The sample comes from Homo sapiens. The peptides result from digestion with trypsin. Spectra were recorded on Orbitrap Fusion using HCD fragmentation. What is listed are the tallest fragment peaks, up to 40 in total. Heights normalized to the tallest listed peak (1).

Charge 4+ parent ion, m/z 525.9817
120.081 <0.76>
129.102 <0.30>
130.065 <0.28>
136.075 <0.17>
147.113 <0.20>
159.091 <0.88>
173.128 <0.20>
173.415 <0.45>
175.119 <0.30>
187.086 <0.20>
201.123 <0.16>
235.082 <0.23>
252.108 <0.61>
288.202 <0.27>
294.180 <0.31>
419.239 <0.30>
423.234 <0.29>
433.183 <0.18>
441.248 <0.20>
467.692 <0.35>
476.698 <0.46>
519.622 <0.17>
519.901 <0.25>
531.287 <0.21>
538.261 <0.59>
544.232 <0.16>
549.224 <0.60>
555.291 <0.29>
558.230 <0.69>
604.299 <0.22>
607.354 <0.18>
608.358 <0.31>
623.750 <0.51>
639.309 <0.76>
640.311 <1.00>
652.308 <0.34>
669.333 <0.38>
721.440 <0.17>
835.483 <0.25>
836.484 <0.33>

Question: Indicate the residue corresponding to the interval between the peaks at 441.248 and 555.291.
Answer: Taking the difference yields 114.043, in agreement with asparagine (N), residue mass 114.043.

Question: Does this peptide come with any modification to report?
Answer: The answer is no.

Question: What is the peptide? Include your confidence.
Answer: NHPESYHSYMWNNFFK (99%)

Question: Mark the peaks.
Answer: 120.08: Imm-F | 129.10: y1-H2O | 136.08: Imm-Y | 147.11: y1 | 159.09: Imm-W | 235.08: b2-NH3 | 252.11: b2 | 294.18: y2 | 433.18: b7++ | 441.25: y3 | 467.69: b8-H2O++ | 476.70: b8++ | 538.26: y4-NH3 | 549.22: b9-H2O++ | 555.29: y4 | 558.23: b9++ | 623.75: b10++ | 652.31: y5-NH3 | 669.33: y5